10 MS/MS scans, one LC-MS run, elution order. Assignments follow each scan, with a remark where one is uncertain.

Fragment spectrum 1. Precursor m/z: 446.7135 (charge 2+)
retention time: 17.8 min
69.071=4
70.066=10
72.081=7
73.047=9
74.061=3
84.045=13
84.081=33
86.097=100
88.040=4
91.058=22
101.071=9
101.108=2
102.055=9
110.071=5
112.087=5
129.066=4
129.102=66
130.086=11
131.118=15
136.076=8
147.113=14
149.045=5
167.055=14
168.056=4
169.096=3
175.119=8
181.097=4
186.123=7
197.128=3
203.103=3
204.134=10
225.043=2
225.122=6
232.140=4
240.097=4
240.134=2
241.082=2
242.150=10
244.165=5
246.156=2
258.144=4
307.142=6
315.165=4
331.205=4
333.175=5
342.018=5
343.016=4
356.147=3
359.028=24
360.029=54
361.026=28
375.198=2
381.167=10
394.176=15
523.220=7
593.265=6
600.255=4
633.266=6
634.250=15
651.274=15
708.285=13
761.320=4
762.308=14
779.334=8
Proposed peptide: IQQESGCK (prob. 0.98)
Share of listed intensity explained: 52% | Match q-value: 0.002 | Neutral mass: 891.412 Da
Fragment annotation: 84.045 imm E-H2O; 84.081 imm K-NH3; 86.097 imm L/I; 101.071 imm Q; 101.108 imm K; 102.055 imm E; 129.102 y1-H2O; 130.086 y1-NH3; 147.113 y1; 225.122 b2-NH3; 242.150 b2; 307.142 y3; 381.167 y7-H2O²⁺; 394.176 y4; 523.220 y5; 633.266 y6-H2O; 634.250 y6-NH3; 651.274 y6; 761.320 y7-H2O; 762.308 y7-NH3; 779.334 y7

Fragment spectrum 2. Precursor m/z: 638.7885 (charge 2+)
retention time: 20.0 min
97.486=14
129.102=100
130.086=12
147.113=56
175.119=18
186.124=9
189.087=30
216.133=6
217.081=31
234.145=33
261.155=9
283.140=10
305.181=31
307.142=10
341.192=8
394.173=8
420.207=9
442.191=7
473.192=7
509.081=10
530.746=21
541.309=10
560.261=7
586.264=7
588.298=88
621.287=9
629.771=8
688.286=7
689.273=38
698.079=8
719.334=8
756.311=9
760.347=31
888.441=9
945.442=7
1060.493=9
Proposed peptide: SEN(deam)GKGDPADASK (prob. 0.90)
Share of listed intensity explained: 77% | Protein match: APC membrane recruitment protein 2 (AMER2, F7HQM9) | Neutral mass: 1275.562 Da
Fragment annotation: 129.102 y1-H2O; 130.086 y1-NH3; 147.113 y1; 186.124 int GK; 189.087 a2; 216.133 y2-H2O; 217.081 b2; 234.145 y2; 305.181 y3; 420.207 y4; 442.191 int PADAS; 530.746 y11²⁺; 586.264 y12-H2O²⁺; 588.298 y6; 629.771 parent-H2O²⁺; 689.273 b7; 760.347 y8; 888.441 y9; 1060.493 y11

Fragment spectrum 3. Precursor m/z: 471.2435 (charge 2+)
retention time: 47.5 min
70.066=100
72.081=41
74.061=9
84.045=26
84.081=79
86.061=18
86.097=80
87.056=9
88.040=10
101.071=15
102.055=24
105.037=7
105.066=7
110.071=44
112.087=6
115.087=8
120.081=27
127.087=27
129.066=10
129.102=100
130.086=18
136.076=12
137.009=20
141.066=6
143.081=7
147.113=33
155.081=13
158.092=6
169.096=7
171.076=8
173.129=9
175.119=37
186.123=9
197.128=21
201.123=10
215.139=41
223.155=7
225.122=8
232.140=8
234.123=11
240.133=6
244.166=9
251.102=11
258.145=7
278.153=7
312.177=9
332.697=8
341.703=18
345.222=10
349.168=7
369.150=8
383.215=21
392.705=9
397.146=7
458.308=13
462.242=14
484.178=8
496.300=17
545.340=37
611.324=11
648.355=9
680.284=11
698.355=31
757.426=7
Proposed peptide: SGDHSIIGR (prob. 0.99)
Share of listed intensity explained: 26% | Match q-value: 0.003 | Neutral mass: 940.472 Da
Fragment annotation: 86.097 imm L/I; 88.040 imm D; 110.071 imm H; 112.087 imm R-NH3; 158.092 y1-NH3; 175.119 y1; 232.140 y2; 332.697 y6-H2O²⁺; 341.703 y6²⁺; 345.222 y3; 369.150 a4; 397.146 b4; 458.308 y4; 462.242 parent-H2O²⁺; 484.178 b5; 545.340 y5

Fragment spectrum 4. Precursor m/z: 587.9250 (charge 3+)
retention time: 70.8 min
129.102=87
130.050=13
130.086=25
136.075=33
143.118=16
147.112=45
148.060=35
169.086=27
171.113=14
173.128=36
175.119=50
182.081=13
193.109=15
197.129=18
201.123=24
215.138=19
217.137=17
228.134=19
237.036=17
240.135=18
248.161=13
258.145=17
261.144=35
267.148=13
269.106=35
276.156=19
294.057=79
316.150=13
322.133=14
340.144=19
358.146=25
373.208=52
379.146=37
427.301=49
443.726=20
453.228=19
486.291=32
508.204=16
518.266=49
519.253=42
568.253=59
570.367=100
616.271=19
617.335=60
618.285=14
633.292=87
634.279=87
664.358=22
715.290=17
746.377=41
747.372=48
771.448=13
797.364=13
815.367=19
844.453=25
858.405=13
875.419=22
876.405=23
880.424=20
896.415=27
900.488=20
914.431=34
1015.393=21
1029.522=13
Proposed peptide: HMALDM(ox)GNEIDTQN(deam)R (prob. 0.55); or HMALDM(ox)GNEIDTQNR at M+1 (prob. 0.35); or HMALDM(ox)GNEIDTQ(deam)NR (prob. 0.10)
Neutral mass: 1760.753 Da
Fragment annotation for the leading candidate: 175.119 y1; 269.106 b2; 322.133 b3-H2O; 340.144 b3; 358.146 b6²⁺; 453.228 b4; 508.204 b9²⁺; 519.253 y4; 568.253 b5; 616.271 y5-H2O; 634.279 y5; 715.290 b6; 747.372 y6; 858.405 y7-H2O; 876.405 y7; 1015.393 b9

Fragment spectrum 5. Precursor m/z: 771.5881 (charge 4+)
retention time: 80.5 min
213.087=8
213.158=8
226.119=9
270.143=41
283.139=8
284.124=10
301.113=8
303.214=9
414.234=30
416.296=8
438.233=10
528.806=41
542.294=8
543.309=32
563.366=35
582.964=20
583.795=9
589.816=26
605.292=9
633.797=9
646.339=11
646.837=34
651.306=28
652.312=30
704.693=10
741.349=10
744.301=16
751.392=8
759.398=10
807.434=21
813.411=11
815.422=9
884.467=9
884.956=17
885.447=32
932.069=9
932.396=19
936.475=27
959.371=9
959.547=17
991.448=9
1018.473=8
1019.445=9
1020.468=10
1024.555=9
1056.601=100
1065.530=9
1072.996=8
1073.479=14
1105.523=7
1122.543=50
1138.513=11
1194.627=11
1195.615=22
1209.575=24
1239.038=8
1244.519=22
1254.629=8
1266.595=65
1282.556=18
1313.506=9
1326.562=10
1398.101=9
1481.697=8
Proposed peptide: TSVGSSSSDEYKQ(deam)EDSQGSGEEEDFIRK at M+1 (prob. 0.85)
Share of listed intensity explained: 35% | Neutral mass: 3082.323 Da (M+1 peak)
Fragment annotation: 270.143 b3-H2O; 303.214 y2; 416.296 y3; 563.366 y4; 605.292 y10²⁺; 633.797 y11²⁺; 741.349 y13²⁺; 807.434 y6; 932.396 y25³⁺; 936.475 y7; 1065.530 y8; 1073.479 y18²⁺; 1105.523 y9-NH3; 1122.543 y9; 1209.575 y10; 1239.038 y21²⁺; 1266.595 y11; 1282.556 y22²⁺; 1398.101 y25²⁺; 1481.697 y13

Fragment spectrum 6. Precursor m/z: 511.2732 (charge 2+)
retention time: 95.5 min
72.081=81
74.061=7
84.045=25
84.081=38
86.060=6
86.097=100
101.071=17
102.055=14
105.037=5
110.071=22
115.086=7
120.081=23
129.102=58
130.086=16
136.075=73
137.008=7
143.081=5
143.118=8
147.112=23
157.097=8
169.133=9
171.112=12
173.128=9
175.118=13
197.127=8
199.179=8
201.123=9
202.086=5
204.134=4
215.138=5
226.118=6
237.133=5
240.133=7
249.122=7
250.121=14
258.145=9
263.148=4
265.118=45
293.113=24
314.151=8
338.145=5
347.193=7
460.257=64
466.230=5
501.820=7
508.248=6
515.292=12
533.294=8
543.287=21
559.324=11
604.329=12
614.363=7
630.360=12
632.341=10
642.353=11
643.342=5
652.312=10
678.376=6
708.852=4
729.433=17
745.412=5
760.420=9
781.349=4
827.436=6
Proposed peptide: YEVAVPLCK (prob. 0.99)
Share of listed intensity explained: 65% | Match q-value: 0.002 | Neutral mass: 1020.532 Da
Fragment annotation: 72.081 imm V; 84.045 imm E-H2O; 84.081 imm K-NH3; 86.097 imm L/I; 102.055 imm E; 129.102 y1-H2O; 130.086 y1-NH3; 136.075 imm Y; 143.118 int VA-CO; 147.112 y1; 169.133 int VP-CO; 171.112 int VA; 197.127 int VP; 250.121 y2; 265.118 a2; 293.113 b2; 314.151 int PLC; 460.257 y4; 559.324 y5; 630.360 y6; 729.433 y7

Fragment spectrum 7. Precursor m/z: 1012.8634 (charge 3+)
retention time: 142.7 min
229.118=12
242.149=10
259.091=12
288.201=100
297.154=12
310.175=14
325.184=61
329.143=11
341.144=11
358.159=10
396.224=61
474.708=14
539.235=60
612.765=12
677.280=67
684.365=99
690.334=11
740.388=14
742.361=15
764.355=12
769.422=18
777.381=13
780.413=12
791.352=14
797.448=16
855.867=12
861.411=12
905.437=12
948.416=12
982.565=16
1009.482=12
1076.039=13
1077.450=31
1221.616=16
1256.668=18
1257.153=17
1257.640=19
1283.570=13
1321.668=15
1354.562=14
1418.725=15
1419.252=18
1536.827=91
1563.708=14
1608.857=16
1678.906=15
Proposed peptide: AQPVQAFGSTLQEAAPSQLEGKLPSPDIR at M+1 (prob. 0.70); or AQPVQAFGSTLQ(deam)EAAPSQLEGKLPSPDIR (prob. 0.15)
Either deamidation, or the instrument picked a heavier isotope.
Neutral mass: 3035.568 Da (M+1 peak)
Fragment annotation for the leading candidate: 229.118 int DI; 242.149 int LQ; 288.201 y2; 297.154 b3; 325.184 int QPV; 329.143 int QEA; 396.224 b4; 684.365 y6; 780.413 y7-NH3; 797.448 y7; 982.565 y9; 1418.725 y27²⁺; 1536.827 y14; 1678.906 y16

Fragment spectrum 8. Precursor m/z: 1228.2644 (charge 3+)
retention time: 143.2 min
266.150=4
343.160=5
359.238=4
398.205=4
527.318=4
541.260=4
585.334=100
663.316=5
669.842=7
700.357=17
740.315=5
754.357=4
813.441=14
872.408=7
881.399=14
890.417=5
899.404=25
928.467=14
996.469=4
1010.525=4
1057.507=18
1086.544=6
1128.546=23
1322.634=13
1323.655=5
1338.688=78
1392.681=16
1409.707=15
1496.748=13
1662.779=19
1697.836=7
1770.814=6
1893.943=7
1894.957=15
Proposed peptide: AEPTPSASSAPPASSLYSSPVNSSAPLAEDIDPELAR at M+1 (prob. 0.90)
Share of listed intensity explained: 82% | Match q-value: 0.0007 | Neutral mass: 3681.771 Da (M+1 peak)
Fragment annotation: 266.150 int APP; 343.160 int PSAS; 359.238 y3; 541.260 int PTPSAS; 585.334 y5; 669.842 y12²⁺; 700.357 y6; 813.441 y7; 881.399 b10-H2O; 899.404 b10; 928.467 y8; 1057.507 y9; 1128.546 y10; 1338.688 y12; 1392.681 y13-NH3; 1409.707 y13; 1496.748 y14; 1697.836 y16; 1770.814 b19-H2O; 1893.943 y18; 1894.957 y18 iso1

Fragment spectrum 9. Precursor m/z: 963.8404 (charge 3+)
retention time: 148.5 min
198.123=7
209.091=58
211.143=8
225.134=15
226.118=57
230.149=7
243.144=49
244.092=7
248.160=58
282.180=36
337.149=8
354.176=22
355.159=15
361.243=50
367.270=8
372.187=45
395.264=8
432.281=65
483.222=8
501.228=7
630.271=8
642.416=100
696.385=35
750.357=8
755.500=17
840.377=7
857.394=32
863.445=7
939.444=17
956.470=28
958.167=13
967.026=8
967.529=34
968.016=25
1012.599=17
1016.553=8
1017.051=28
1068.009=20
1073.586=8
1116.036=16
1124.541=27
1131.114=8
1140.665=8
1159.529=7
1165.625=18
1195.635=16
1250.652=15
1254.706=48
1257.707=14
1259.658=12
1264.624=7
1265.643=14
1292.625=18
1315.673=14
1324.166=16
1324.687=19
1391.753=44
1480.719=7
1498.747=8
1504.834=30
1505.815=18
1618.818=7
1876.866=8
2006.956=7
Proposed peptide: NKEEENLVSN(deam)NILHNQQELPIALTK (prob. 0.55); or NKEEENLVSNN(deam)ILHNQQELPIALTK (prob. 0.40)
The fragments leave the site open.
Neutral mass: 2888.499 Da
Fragment annotation for the leading candidate: 211.143 int LP; 225.134 b2-H2O; 226.118 b2-NH3; 230.149 y2-H2O; 243.144 b2; 244.092 int EN; 248.160 y2; 282.180 int PIA; 354.176 b3-H2O; 355.159 b3-NH3; 361.243 y3; 372.187 b3; 395.264 int LPIA; 432.281 y4; 483.222 b4-H2O; 501.228 b4; 630.271 b5; 642.416 y6; 696.385 y12²⁺; 755.500 y7; 840.377 b7-NH3; 857.394 b7; 939.444 b16²⁺; 956.470 b8; 958.167 parent-NH3³⁺; 967.529 y17²⁺; 1012.599 y9; 1017.051 y18²⁺; 1068.009 b18²⁺; 1073.586 y19²⁺; 1116.036 b19-NH3²⁺; 1124.541 b19²⁺; 1140.665 y10; 1250.652 y22-H2O²⁺; 1254.706 y11; 1259.658 y22²⁺; 1315.673 y23-NH3²⁺; 1324.166 y23²⁺; 1391.753 y12; 1480.719 b13-H2O; 1498.747 b13; 1504.834 y13

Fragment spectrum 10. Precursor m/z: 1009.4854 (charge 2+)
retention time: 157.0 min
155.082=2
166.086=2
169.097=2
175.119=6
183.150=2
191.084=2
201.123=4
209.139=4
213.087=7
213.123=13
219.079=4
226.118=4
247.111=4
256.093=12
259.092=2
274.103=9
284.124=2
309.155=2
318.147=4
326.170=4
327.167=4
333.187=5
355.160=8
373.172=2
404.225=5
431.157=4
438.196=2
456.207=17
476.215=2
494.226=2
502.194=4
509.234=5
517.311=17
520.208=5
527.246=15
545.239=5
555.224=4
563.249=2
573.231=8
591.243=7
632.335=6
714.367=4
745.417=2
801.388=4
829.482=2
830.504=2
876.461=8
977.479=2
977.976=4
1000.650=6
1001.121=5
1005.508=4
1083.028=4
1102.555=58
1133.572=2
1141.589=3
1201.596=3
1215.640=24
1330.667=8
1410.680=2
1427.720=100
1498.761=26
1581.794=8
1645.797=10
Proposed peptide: N(deam)GTVM(ox)APDLPEMLDLAGTR (prob. 0.98)
Share of listed intensity explained: 83% | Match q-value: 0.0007 | Neutral mass: 2016.956 Da
Fragment annotation: 169.097 int AP; 175.119 y1; 191.084 int M(ox)A-CO; 201.123 int TV; 213.087 int PD; 219.079 int M(ox)A; 247.111 int VM(ox); 256.093 b3-H2O; 274.103 b3; 284.124 int APD; 318.147 int VM(ox)A; 326.170 int PDL; 333.187 y3; 355.160 b4-H2O; 373.172 b4; 404.225 y4; 431.157 int M(ox)APD; 456.207 b5-CH4SO; 502.194 b5-H2O; 517.311 y5; 520.208 b5; 527.246 b6-CH4SO; 563.249 a6; 573.231 b6-H2O; 591.243 b6; 632.335 y6; 714.367 y13²⁺; 745.417 y7; 876.461 y8; 977.479 parent-CH4SO²⁺; 977.976 parent-CH4SO²⁺ iso1; 1005.508 y9; 1102.555 y10; 1215.640 y11; 1330.667 y12; 1410.680 y13-NH3; 1427.720 y13; 1498.761 y14; 1581.794 y15-CH4SO; 1645.797 y15

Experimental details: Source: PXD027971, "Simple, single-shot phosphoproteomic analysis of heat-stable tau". The study covers Macaca mulatta and Rattus norvegicus. The sample: material: dorsolateral prefrontal cortex; time: 19.5 years of age; age group: aged, low tau phosphorylation; extract: heat-stable fraction, total lysate (unenriched). Protein cleavage by trypsin. Run on Q Exactive.